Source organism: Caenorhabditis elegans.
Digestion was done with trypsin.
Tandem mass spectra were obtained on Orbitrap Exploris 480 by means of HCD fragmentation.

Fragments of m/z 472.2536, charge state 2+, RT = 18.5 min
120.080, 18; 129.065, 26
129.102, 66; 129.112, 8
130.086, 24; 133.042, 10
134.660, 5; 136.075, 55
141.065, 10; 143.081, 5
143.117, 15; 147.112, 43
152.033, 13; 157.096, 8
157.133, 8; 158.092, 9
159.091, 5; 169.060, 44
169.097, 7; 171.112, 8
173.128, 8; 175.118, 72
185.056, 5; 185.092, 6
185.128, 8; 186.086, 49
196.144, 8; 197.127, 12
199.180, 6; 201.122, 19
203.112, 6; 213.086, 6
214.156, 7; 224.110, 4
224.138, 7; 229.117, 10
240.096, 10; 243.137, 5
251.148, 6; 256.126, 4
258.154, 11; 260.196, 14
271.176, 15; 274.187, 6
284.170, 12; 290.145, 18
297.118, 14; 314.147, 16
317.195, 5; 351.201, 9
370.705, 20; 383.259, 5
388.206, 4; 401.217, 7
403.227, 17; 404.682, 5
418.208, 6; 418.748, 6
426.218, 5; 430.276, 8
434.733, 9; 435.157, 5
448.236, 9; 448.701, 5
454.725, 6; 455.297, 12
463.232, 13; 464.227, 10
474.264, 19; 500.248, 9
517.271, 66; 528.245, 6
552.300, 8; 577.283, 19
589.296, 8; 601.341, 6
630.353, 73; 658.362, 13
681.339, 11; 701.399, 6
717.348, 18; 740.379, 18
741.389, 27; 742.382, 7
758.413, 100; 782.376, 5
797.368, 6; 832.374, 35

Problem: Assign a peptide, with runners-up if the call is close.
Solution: GQQINLDR
Confidence in the match: 99%

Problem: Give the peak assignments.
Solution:
175.12: y1
290.15: y2
403.23: y3
517.27: y4
630.35: y5
758.41: y6
186.09: b2
314.15: b3
500.25: y4-NH3
741.39: y6-NH3
370.71: y6-H2O++
434.73: y7-H2O++
169.06: b2-NH3
297.12: b3-NH3
158.09: a2
129.11: immonium R

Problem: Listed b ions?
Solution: b2 and b3.